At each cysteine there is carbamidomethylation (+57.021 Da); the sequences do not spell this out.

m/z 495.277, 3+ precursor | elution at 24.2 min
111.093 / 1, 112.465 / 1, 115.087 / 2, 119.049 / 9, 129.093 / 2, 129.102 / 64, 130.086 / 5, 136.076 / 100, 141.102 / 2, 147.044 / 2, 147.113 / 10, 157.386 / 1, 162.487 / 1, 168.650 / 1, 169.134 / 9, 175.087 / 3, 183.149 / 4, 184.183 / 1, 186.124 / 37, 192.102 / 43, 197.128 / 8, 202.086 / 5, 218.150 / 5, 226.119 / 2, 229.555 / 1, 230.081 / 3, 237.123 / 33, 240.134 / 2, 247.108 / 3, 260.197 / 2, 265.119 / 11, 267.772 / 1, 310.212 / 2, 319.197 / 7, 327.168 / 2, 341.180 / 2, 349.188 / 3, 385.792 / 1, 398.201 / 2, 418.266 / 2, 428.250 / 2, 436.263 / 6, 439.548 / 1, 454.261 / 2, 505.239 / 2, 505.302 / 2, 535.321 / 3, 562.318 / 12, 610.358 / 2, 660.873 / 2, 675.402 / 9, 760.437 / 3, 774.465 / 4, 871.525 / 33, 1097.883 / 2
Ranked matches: {"YTYGKPVLGSVTAK": 0.99}
Explained intensity: 77%
Cleavages seen: 11 of 13
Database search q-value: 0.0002
Protein: Alpha-2-macroglobulin isoform X1 (LOC106612540, A0ABM3FAX4)
Observed mass: 1482.809 Da
Order taken from the database: Y3-K5
Peaks accounted for: 136.08: imm. Y, 129.10: y(1)-H2O, 186.12: int GK, 871.53: y(9), 237.12: a(2), 562.32: y(6), 265.12: b(2), 147.11: y(1), 675.40: y(7), 169.13: int PV-CO, 197.13: int PV, 319.20: y(3), 436.26: y(9)^2, 130.09: y(1)-NH3, 218.15: y(2), 774.47: y(8), 247.11: b(2)-H2O, 349.19: int YGK, 310.21: int PVL, 660.87: y(13)^2, 505.30: y(5), 418.27: y(4), 610.36: y(12)^2

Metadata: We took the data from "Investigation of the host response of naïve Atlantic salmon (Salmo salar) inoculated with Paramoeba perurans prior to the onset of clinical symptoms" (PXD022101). The sample was taken from Salmo salar. The sample: material: blood serum. The proteins underwent trypsin digestion. For these measurements the instrument was Q Exactive and fragmentation was done by HCD.